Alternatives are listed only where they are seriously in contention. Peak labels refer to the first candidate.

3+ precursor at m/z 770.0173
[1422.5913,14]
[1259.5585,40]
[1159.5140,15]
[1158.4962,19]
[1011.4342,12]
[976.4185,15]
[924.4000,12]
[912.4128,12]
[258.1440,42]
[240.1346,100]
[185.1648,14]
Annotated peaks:
* 924.4000 = y8
* 1011.4342 = y9
* 1158.4962 = y10
* 1259.5585 = y11
* 1422.5913 = y12
* 976.4185 = y17²⁺
* 258.1440 = b3
* 240.1346 = b3-H2O
Possible identities:
1) GSLVEGSQQYTFSYSHDTSSK, probability 0.90
Chemical formula: C99H146N26O38
Bond coverage: 7 of 20
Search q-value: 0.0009
Order taken from the database: G1-L3, E5-Q9, Y14-K21

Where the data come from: The sample: organism: Medusavirus; material: purified virus particles; extract: whole virion proteins, tryptic digest; genome: AP018495. Enzyme: trypsin. The instrument was Q Exactive Plus.